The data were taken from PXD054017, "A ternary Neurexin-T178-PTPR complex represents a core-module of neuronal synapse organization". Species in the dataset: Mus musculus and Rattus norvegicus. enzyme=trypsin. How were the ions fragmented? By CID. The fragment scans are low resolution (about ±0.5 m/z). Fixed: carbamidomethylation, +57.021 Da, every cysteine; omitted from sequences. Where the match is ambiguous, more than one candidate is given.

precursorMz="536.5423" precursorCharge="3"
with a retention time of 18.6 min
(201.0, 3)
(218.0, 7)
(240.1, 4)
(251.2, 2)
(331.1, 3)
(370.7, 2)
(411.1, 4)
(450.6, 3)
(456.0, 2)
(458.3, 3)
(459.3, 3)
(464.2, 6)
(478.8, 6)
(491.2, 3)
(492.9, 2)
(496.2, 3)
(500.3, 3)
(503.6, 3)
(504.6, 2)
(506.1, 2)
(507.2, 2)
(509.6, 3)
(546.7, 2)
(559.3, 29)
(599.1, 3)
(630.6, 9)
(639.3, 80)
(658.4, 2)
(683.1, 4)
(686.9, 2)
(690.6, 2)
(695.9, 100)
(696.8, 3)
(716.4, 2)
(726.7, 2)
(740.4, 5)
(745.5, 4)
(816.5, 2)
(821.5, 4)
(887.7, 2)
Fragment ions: 740.4 = y7, 370.7 = y7(2+), 450.6 = y8(2+) +C, 559.3 = y10(2+) +GC, 639.3 = y11(2+) +C, 695.9 = y12(2+) +L, 218.0 = b2 +GC, 331.1 = b3 +L, 491.2 = b4 +C, 630.6 = y11-H2O(2+) or y11-NH3(2+)
Best match: GCLCGCCPGHSSQK (probable, 90%)
Mods: only the fixed ones | Elemental formula: C60H98N22O22S4 | Calculated mass: 1606.6109 Da | Precursor error: -3.6 ppm | Share of listed intensity explained: 74% | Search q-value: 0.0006 | Stretches of unproven order: G1-C2, G5-C6, P8-K14